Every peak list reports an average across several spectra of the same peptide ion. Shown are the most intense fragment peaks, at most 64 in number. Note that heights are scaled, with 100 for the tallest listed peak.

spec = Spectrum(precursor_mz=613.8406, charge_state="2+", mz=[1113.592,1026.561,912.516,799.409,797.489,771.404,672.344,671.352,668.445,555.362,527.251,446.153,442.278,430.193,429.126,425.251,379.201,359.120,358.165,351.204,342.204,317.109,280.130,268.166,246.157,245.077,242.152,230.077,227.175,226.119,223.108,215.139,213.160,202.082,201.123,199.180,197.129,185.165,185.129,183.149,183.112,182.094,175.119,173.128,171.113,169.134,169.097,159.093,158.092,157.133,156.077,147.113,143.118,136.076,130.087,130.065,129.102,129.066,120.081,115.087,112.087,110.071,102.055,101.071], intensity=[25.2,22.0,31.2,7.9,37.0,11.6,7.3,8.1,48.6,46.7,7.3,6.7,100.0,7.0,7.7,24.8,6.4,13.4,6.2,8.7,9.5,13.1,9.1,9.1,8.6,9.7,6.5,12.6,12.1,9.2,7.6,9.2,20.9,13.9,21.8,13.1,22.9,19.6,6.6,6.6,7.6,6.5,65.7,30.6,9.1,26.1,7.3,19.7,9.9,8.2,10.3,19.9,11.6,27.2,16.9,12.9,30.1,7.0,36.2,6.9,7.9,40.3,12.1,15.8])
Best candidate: LSNDELLPVAR - high, 99%
Chemical formula: C53H91N15O18
Intensity explained: 61%
Cleavages seen: 9 of 10
Interpreted peaks:
- 102.06: imm. E
- 112.09: imm. R-NH3
- 143.12: internal VA-CO
- 158.09: y1-NH3
- 169.13: internal PV-CO
- 171.11: internal VA
- 173.13: a2
- 175.12: y1
- 183.11: b2-H2O
- 197.13: internal PV
- 199.18: internal LL-CO
- 201.12: b2
- 202.08: internal SN
- 227.18: internal LL
- 230.08: internal ND
- 245.08: internal DE
- 246.16: y2
- 268.17: internal PVA
- 317.11: internal SND
- 358.17: internal DEL
- 359.12: internal NDE
- 425.25: y4-NH3
- 430.19: b4
- 442.28: y4
- 446.15: internal SNDE
- 555.36: y5
- 668.45: y6
- 797.49: y7
- 912.52: y8
- 1026.56: y9
- 1113.59: y10

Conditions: The biological source of the sample is Escherichia coli. Ions fragmented via HCD.